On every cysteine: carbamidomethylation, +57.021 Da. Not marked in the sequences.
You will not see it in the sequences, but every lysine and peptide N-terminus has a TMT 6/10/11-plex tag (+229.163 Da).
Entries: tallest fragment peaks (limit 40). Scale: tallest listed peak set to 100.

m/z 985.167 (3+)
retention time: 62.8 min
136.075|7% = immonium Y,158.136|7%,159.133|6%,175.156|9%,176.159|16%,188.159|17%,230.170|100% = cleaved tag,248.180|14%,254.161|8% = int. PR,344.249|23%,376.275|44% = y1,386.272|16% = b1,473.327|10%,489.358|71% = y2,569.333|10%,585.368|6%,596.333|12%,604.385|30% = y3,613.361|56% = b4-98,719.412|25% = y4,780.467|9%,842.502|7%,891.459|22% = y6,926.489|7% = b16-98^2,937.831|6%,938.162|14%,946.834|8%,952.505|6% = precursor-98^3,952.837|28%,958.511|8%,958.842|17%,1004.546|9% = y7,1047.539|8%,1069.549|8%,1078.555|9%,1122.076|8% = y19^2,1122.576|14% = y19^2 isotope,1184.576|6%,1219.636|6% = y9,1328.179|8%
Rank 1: RGTS(ph)PRPPEGGLGYSQLGDDDLK - strong, 85%
PTMs: phosphorylation on S4; Share of listed intensity explained: 62%; Bonds covered: 9 of 22; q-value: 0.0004; Precursor neutral mass: 2952.479 Da

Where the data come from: The sample was prepared from Homo sapiens. Cells treated with JPH203 for 1 day; proteins digested, TMT-labelled, phosphopeptides enriched by immobilized metal affinity chromatography (IMAC) or whole proteome analysed; fractionated; LC-MS/MS on Q Exactive with MS2-based TMT quantitation. Sample details: strain: KKU-213; material: biliary tract cancer cells; extract: IMAC phosphopeptide enrichment. The protease here was trypsin. The measurements were made on Q Exactive.